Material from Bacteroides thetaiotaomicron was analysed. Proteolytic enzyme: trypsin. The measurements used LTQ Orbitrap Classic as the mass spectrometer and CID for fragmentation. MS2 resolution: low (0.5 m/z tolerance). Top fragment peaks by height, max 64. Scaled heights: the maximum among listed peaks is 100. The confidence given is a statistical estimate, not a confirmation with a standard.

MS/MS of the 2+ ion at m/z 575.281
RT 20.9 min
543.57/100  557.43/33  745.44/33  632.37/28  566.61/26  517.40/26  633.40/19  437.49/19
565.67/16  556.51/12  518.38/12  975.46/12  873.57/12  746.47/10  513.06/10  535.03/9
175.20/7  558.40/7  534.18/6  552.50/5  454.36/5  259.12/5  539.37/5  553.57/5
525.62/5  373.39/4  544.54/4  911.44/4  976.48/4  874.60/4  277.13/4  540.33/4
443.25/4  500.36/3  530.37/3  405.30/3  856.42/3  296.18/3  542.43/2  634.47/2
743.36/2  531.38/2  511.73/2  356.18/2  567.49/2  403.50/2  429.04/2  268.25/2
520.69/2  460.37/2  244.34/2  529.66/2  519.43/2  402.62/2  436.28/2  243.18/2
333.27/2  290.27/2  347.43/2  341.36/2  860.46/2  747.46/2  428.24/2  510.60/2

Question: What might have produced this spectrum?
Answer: M[Oxidation]EKIDNLDR (99%)

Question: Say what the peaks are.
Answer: {"175.20": "y1", "259.12": "b2-H2O", "277.13": "b2", "290.27": "y2", "373.39": "y6++", "405.30": "b3", "437.49": "y7++", "517.40": "y4", "518.38": "b4", "519.43": "b4 isotope", "566.61": "parent-H2O++", "632.37": "y5", "633.40": "b5", "634.47": "b5 isotope", "745.44": "y6", "746.47": "y6 isotope", "747.46": "b6", "860.46": "b7", "873.57": "y7", "874.60": "y7 isotope", "975.46": "b8", "976.48": "b8 isotope"}

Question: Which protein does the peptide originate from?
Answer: Transcriptional regulator (asnC_2, A0A0P0F8W2), residues 1 to 9 (shared; other genes: 1).

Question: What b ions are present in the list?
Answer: b2, b3, b4, b5, b6, b7 and b8.

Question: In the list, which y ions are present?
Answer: y1, y2, y4, y5, y6 and y7.